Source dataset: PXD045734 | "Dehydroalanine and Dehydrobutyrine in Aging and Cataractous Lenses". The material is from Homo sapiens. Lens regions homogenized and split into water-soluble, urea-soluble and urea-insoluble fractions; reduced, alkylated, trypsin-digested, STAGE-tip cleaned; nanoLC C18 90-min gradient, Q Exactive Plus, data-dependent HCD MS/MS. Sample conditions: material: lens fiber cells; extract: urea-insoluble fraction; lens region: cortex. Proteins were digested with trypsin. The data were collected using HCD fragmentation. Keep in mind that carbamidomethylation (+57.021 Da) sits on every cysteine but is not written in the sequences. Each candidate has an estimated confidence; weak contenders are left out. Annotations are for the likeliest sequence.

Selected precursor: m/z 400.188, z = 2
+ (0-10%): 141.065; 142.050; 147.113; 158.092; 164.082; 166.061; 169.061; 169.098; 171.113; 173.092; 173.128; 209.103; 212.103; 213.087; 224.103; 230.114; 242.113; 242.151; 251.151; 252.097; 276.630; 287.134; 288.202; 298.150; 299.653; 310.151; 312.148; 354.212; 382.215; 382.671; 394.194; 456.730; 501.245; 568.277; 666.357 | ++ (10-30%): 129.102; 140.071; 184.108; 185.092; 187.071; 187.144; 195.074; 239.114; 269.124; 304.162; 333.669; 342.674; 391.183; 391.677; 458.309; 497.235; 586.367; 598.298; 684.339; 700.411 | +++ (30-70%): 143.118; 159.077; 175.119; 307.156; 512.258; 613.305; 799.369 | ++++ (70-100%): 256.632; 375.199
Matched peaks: y1 = 175.119 | y2 = 304.162 | y3 = 375.199 | y4 = 512.258 | y4(2+) = 256.632 | y5 = 613.305 | y5(2+) = 307.156 | y6 = 684.339 | y6(2+) = 342.674 | b2 = 187.071 | y1-17 = 158.092 | y2-17 = 287.134 | y5-18(2+) = 298.150 | y6-18(2+) = 333.669 | b2-18 = 169.061 | a2 = 159.077 | parent-18(2+) = 391.183 | parent-17(2+) = 391.677 | parent = 799.369 | internal-AT = 173.092 | internal-HA = 209.103 | internal-TH = 239.114 | internal-ATH = 310.151
Matches:
1) DATHAER, 99%
Mods: none | Monoisotopic mass: 798.3620 Da | Backbone bonds with an ion: 6 of 6 | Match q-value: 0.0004 | Taxon: Homo sapiens | Order not shown by the fragments: none